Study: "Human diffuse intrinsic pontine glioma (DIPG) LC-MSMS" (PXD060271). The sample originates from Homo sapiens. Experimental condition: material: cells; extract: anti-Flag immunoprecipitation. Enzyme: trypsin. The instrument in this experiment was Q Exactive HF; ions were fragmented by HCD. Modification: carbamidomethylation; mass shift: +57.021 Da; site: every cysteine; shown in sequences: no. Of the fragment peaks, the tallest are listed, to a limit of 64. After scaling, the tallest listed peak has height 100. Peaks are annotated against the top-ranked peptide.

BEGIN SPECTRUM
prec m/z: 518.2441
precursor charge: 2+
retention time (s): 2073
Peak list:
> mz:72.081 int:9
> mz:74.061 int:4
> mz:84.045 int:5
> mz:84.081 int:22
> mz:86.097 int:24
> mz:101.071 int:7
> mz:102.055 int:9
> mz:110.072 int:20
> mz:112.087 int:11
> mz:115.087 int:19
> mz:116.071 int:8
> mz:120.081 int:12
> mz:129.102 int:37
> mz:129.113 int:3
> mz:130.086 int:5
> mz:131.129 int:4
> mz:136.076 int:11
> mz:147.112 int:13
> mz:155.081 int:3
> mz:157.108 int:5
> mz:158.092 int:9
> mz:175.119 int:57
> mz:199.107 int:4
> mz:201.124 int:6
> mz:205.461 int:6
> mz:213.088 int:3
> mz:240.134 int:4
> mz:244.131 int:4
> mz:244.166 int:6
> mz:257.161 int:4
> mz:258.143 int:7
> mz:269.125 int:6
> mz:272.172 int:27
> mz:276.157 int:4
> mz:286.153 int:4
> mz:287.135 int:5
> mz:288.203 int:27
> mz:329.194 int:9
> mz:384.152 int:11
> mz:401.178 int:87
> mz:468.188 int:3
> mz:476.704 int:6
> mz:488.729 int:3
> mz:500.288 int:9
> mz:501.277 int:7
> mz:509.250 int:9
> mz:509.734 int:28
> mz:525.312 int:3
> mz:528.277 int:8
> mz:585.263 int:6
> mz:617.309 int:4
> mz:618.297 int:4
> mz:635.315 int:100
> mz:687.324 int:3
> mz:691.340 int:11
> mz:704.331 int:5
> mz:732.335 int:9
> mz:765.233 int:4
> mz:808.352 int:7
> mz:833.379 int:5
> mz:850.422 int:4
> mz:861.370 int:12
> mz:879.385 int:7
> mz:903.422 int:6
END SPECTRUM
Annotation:
175.12 → y1 +R
635.32 → y5
879.39 → y7 +ED
286.15 → b2 +RE
401.18 → b3 +D
585.26 → b5 +PS
732.34 → b6 +F
861.37 → b7 +E
157.11 → y1-H2O
158.09 → y1-NH3
287.14 → y2-NH3
617.31 → y5-H2O
269.13 → b2-NH3
384.15 → b3-NH3
129.11 → a1
833.38 → a7
509.73 → prec-NH3++
213.09 → int. DP
84.05 → immonium E-H2O
102.06 → immonium E
112.09 → immonium R-NH3
120.08 → immonium F
Top hit: REDPSFER, 99%
Modified residues: none
Chemical formula: C43H66N14O16
Matched intensity: 51%
From protein: SAFB-like transcription modulator (SLTM, Q9NWH9)
Protein positions: 811-818
Taxon: Homo sapiens
Measured neutral mass: 1034.474 Da